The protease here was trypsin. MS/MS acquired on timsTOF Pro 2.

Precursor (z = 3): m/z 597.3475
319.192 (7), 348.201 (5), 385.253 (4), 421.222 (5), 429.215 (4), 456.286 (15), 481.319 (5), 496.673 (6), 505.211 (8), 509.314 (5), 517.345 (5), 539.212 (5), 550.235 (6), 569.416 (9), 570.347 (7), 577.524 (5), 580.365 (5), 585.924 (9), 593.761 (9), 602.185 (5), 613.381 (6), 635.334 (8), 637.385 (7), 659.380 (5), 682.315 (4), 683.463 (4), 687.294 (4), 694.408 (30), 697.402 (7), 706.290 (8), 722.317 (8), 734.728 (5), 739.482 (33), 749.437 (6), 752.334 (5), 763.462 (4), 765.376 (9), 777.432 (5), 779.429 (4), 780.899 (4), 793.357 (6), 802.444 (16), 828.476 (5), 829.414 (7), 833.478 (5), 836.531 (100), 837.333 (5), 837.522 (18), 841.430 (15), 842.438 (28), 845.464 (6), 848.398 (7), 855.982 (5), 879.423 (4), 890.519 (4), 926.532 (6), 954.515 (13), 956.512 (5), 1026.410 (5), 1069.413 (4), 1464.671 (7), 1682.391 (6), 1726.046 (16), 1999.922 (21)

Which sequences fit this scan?
RAAPLQGM[+15.9949]LPGLLAPLR
Match confidence: very strong
Lower-ranked matches: none

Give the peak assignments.
y8 = 836.531 | y7 = 739.482 | b7 = 694.408 | y4 = 456.286 | b8 = 841.430 | b9 = 954.515 | b6++ = 319.192 | b6 = 637.385 | b13-NH3++ = 659.380 | b5 = 509.314 | b8-CH4SO = 777.432 | a5 = 481.319 | b8++ = 421.222 | b9-CH4SO = 890.519 | y3 = 385.253

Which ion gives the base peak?
Identity of m/z 836.531: y8 - the last 8 residues (PGLLAPLR), charge 1+.

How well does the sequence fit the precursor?
m/z calculated: 597.3538. Resulting error: -10.6 ppm.

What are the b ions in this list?
b5, b6, b7, b8 and b9.